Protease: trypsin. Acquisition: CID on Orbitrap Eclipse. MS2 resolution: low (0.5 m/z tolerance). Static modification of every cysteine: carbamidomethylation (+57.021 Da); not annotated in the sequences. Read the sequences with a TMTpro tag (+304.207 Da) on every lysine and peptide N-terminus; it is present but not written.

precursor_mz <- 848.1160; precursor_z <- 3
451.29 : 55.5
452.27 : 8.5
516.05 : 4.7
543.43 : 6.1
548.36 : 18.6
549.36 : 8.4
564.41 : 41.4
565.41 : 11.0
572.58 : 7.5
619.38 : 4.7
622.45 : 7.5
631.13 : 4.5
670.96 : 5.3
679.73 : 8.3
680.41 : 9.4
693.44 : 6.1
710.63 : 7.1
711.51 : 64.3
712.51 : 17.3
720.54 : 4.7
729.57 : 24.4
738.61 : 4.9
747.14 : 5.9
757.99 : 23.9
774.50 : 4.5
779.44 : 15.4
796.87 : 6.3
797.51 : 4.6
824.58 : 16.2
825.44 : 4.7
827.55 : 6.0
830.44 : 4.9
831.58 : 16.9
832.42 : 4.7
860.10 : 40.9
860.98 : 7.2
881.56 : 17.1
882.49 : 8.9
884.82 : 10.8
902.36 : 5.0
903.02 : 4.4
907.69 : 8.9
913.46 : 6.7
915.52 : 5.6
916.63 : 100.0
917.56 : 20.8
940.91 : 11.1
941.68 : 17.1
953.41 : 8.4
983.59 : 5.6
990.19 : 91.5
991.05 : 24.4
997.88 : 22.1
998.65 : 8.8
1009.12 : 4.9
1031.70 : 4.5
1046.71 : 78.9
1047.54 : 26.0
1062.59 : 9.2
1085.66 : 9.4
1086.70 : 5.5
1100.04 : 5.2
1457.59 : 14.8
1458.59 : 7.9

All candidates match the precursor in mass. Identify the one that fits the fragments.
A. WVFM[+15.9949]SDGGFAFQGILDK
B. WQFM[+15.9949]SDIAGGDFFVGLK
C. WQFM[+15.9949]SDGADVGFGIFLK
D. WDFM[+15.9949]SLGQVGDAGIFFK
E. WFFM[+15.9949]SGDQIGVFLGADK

WQFM[+15.9949]SDGADVGFGIFLK, labeled C. Matched b and y ion counts: 6 for A, 7 for B, 10 for C, 4 for D and 2 for E.

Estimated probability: 99%
Ions assigned:
* 451.29 = y_1
* 452.27 = y_1 isotope
* 543.43 = y_7(2+)
* 564.41 = y_2
* 565.41 = y_2 isotope
* 619.38 = b_2
* 622.45 = b_8(2+)
* 670.96 = b_9-18(2+)
* 679.73 = b_9(2+)
* 693.44 = y_3-18
* 711.51 = y_3
* 712.51 = y_3 isotope
* 729.57 = b_10(2+)
* 757.99 = b_11(2+)
* 824.58 = y_4
* 825.44 = y_4 isotope
* 831.58 = b_12(2+)
* 860.10 = b_13(2+)
* 881.56 = y_5
* 882.49 = y_5 isotope
* 907.69 = b_14-18(2+)
* 913.46 = b_4
* 916.63 = b_14(2+)
* 990.19 = b_15(2+)
* 1046.71 = b_16(2+)
* 1085.66 = y_7
* 1086.70 = y_7 isotope
* 1457.59 = b_10
* 1458.59 = b_10 isotope